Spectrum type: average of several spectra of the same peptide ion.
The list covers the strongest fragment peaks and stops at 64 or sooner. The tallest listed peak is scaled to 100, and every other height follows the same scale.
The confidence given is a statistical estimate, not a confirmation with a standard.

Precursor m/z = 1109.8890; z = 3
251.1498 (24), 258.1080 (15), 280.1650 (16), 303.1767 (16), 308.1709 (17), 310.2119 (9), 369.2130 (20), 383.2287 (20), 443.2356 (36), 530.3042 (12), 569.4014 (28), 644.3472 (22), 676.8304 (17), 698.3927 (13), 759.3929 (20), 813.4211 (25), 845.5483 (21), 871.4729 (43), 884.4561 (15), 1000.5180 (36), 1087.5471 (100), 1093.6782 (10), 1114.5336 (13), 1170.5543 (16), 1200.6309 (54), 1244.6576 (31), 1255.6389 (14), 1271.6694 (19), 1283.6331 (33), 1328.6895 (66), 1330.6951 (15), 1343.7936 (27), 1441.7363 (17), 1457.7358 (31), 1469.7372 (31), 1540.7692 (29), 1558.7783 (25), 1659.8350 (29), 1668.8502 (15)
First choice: GLTQAARN(deam)ANDGISVAQTTEGALSEINNNLQR
Probability correct: 0.95
Close rivals: none
Matched intensity: 68%; Bonds covered: 19 of 31; Protein match: Flagellin (fliC, P04949); Protein positions: 60-91; Organism: Escherichia coli
Annotation:
| m/z | ion |
|---|---|
| 303.1767 | y2 |
| 530.3042 | y4 |
| 644.3472 | y5 |
| 871.4729 | y7 |
| 1000.5180 | y8 |
| 1087.5471 | y9 |
| 1200.6309 | y10 |
| 1271.6694 | y11 |
| 1328.6895 | y12 |
| 1457.7358 | y13 |
| 1558.7783 | y14 |
| 1659.8350 | y15 |
| 698.3927 | b7 |
| 813.4211 | b8 |
| 884.4561 | b9 |
| 1170.5543 | b12 |
| 1283.6331 | b13 |
| 1469.7372 | b15 |
| 1540.7692 | b16 |
| 676.8304 | b14-H2O++ |
| 1255.6389 | a13 |
| 1441.7363 | a15 |
| 258.1080 | internal-EGA |

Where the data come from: This sample is of Escherichia coli origin. Spectra were acquired by HCD fragmentation.